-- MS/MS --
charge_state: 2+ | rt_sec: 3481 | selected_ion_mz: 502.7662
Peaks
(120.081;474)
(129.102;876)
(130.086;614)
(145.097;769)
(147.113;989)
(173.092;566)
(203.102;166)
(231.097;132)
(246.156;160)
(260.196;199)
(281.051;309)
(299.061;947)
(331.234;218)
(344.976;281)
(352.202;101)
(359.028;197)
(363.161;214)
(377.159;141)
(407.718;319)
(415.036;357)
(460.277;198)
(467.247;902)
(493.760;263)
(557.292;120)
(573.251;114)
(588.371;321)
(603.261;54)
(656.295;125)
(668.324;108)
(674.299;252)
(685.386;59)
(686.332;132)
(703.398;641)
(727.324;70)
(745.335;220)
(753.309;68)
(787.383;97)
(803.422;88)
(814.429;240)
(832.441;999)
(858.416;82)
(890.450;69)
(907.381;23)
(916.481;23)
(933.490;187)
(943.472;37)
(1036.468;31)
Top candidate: ATEDKEALK
Probability: 99%
Next best: n/a
Elemental formula: C42H73N11O17 | Calculated mass: 1003.5186 Da | Precursor mass error: -0.7 ppm | Backbone bonds with an ion: 8 of 8 | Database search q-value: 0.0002 | Specificity: one end was not made by the enzyme | Order not fixed by the main ion series: none
Fragment ions: 147.113 y(1)+; 260.196 y(2)+; 331.234 y(3)+; 460.277 y(4)+; 588.371 y(5)+; 703.398 y(6)+; 352.202 y(6)++; 832.441 y(7)+; 933.490 y(8)+; 467.247 y(8)++; 173.092 b(2)+; 674.299 b(6)+; 745.335 b(7)+; 858.416 b(8)+; 129.102 y(1)-H2O+; 130.086 y(1)-NH3+; 685.386 y(6)-H2O+; 814.429 y(7)-H2O+; 407.718 y(7)-H2O++; 727.324 b(7)-H2O+; 145.097 a(2)+; 493.760 prec-H2O++; 203.102 int(TE-CO); 231.097 int(TE)

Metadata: Derived from Homo sapiens. Enzyme used for proteolysis: trypsin. Data were collected with HCD fragmentation on Orbitrap Exploris 480.